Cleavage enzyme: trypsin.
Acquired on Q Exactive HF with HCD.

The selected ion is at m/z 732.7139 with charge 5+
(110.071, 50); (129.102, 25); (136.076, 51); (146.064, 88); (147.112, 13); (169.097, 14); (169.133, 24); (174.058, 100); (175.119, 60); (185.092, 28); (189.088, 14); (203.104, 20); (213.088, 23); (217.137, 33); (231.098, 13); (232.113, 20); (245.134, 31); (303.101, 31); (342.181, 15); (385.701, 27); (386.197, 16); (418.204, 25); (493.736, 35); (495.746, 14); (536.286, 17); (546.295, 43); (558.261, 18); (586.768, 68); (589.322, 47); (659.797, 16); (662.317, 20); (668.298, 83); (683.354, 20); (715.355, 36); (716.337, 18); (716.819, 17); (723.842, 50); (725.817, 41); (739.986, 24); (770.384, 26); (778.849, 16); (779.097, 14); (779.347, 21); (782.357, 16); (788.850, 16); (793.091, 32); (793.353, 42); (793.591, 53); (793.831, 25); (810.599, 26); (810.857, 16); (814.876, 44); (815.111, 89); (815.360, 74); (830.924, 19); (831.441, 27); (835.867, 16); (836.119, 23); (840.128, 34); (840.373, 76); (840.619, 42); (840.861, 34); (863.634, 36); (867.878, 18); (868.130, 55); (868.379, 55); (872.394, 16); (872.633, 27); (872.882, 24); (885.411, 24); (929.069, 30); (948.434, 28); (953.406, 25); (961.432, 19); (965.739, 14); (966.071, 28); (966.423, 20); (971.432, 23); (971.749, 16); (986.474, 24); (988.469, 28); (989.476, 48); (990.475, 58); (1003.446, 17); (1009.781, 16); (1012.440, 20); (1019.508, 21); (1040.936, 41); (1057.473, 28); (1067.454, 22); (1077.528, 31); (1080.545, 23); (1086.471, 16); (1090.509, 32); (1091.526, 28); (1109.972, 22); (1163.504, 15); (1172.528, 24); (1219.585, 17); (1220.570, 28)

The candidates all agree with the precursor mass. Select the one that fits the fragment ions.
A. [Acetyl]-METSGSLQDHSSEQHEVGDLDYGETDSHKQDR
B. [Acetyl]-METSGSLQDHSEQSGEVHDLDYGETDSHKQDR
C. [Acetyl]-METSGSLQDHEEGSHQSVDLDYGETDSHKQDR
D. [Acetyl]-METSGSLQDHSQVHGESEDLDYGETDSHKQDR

Candidate D.

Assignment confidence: 0.99
Peak annotations: 174.058 = b1, 146.064 = a1, 668.298 = y11++, 586.768 = y10++, 175.119 = y1, 868.379 = y7-NH3, 136.076 = imm. Y, 110.071 = imm. H, 546.295 = y4, 725.817 = y12++, 1040.936 = y18++, 493.736 = y8++, 303.101 = b2, 385.701 = y6++, 770.384 = y6, 418.204 = y3, 986.474 = y8, 739.986 = y19+++, 885.411 = y7, 1172.528 = y10, 971.432 = y25+++, 1012.440 = y17++, 683.354 = y5, 558.261 = y9++, 716.819 = y12-H2O++, 782.357 = y13++, 659.797 = y11-NH3++, 342.181 = y5++